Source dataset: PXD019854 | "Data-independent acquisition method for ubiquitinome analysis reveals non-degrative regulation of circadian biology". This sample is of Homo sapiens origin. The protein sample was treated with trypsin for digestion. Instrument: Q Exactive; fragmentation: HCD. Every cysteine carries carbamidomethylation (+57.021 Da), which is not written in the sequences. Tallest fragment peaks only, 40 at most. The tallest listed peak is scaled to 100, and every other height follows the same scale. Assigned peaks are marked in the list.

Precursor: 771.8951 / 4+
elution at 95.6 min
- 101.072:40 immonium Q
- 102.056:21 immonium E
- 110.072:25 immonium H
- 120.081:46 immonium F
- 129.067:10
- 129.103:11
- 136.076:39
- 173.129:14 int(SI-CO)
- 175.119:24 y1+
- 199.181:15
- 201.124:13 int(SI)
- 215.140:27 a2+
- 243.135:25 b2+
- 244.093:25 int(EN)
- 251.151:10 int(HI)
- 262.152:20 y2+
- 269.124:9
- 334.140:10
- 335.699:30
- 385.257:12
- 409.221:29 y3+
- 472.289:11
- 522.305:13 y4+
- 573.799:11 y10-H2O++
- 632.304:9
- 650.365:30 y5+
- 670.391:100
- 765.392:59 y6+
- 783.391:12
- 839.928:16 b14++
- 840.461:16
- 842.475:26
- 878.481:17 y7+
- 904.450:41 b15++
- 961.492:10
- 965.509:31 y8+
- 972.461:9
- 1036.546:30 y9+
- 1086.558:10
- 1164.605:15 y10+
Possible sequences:
  LETADK[+114.0429]QSVHIVENEIQASIDQIFSR | 99%
Mods: a diglycine remnant of ubiquitin on K6
Theoretical neutral mass: 3083.5524 Da
Precursor error: -0.3 ppm
Explained intensity: 63%
Bond coverage: 13 of 25
Protein: Golgi SNAP receptor complex member 2 (GOSR2, O14653)
Organism: Homo sapiens
Order taken from the database: L1-E2, T3-N14
Likely also present: GAGSYTIM[+15.9949]VLFADQATPTSPIR [z=3] - b2+ 129.067, y3+ 385.257, y4+ 472.289, y6+ 670.391, y8+ 842.475